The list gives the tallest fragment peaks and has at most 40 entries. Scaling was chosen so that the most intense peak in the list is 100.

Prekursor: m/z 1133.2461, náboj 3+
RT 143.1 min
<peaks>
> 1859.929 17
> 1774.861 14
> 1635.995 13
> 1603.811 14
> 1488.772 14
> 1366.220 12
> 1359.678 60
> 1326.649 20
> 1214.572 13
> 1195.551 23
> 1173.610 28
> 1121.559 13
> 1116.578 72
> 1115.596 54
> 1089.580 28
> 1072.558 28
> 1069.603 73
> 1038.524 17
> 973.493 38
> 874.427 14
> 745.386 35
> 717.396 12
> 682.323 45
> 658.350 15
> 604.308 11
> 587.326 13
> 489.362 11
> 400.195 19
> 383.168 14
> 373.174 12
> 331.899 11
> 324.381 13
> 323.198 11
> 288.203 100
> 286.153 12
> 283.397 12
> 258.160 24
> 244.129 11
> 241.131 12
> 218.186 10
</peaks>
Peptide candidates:
1) WVSTGHTQGASTIVLSGLDKGETVVESPSADLR: good
Monoisotopic mass: 3396.7161 Da; Share of listed intensity explained: 48%; Taxon: Chlorobaculum tepidum; Order not fixed by the main ion series: W1-V2, S3-I13, V14-L15, S16-K20, G21-E22, P28-D31, L32-R33
Ions assigned:
<peaks>
> 1859.929 17 [y18+]
> 1774.861 14 [unassigned]
> 1635.995 13 [unassigned]
> 1603.811 14 [b32-NH3++]
> 1488.772 14 [unassigned]
> 1366.220 12 [unassigned]
> 1359.678 60 [y13+]
> 1326.649 20 [b13+]
> 1214.572 13 [unassigned]
> 1195.551 23 [b12-H2O+]
> 1173.610 28 [y11+]
> 1121.559 13 [unassigned]
> 1116.578 72 [unassigned]
> 1115.596 54 [unassigned]
> 1089.580 28 [unassigned]
> 1072.558 28 [y10+]
> 1069.603 73 [unassigned]
> 1038.524 17 [unassigned]
> 973.493 38 [y9+]
> 874.427 14 [y8+]
> 745.386 35 [y7+]
> 717.396 12 [unassigned]
> 682.323 45 [unassigned]
> 658.350 15 [y6+]
> 604.308 11 [unassigned]
> 587.326 13 [unassigned]
> 489.362 11 [unassigned]
> 400.195 19 [unassigned]
> 383.168 14 [internal STGH]
> 373.174 12 [internal SGLD]
> 331.899 11 [unassigned]
> 324.381 13 [unassigned]
> 323.198 11 [unassigned]
> 288.203 100 [y2+]
> 286.153 12 [b2+]
> 283.397 12 [unassigned]
> 258.160 24 [a2+]
> 244.129 11 [internal DK]
> 241.131 12 [unassigned]
> 218.186 10 [unassigned]
</peaks>

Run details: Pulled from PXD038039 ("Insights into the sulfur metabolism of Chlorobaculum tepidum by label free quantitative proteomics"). The sample derives from Chlorobaculum tepidum TLS. Experimental condition: material: whole cell lysate; time: 40 hours post incubation. Digestion enzyme: trypsin. The method of fragmentation was HCD.